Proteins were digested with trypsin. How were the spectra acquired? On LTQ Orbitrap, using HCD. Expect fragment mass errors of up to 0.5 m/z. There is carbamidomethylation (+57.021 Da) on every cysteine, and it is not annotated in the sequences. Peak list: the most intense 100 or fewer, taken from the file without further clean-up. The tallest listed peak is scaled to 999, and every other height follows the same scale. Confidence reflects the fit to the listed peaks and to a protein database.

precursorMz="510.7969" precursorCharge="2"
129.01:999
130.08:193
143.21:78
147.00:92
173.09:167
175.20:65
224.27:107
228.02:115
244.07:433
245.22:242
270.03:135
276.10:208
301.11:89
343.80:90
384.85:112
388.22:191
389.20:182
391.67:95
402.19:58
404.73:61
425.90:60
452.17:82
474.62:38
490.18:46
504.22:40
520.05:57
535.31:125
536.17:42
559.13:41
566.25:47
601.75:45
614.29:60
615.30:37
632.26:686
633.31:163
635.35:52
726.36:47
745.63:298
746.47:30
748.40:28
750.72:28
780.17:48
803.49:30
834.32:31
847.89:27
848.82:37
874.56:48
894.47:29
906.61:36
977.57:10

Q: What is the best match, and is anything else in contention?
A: FKIPFSGPK
P(correct): 0.99

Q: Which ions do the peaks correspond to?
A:
129.01 y1-H2O
147.00 y1
244.07 y2
276.10 b2
301.11 y3
388.22 y4
389.20 b3
535.31 y5
536.17 y5 iso1
614.29 y6-H2O
632.26 y6
874.56 b8